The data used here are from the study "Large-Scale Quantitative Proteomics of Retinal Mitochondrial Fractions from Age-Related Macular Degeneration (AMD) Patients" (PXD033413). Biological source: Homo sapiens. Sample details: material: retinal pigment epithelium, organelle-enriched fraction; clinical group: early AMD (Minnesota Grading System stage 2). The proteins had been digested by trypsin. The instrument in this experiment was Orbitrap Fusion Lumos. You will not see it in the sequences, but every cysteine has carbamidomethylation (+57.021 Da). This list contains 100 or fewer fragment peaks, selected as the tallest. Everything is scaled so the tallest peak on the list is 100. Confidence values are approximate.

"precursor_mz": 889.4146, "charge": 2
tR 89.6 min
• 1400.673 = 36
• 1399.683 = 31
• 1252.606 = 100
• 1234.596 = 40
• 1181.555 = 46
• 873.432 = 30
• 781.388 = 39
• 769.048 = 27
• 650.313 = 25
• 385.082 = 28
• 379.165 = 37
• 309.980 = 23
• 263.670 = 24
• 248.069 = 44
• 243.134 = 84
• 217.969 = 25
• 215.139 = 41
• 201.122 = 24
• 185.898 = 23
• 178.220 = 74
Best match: IEVSQSHPAMTAFCSL
Probability: 90%
PTMs: only the fixed ones
Molecular formula: C76H120N20O25S2
Calculated mass: 1776.8175 Da
Precursor error: -1.6 ppm
Matched intensity: 61%
Bonds covered: 5 of 15
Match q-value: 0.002
Source protein: Receptor for retinol uptake STRA6 (STRA6, Q9BX79)
Precursor neutral mass: 1776.815 Da
Specificity: one end was not made by the enzyme
Explained peaks:
m/z 201.122: y2-H2O
m/z 215.139: a2
m/z 243.134: b2
m/z 248.069: internal-CS
m/z 379.165: y3
m/z 781.388: b7
m/z 1181.555: b11
m/z 1234.596: b12-H2O
m/z 1252.606: b12
m/z 1399.683: b13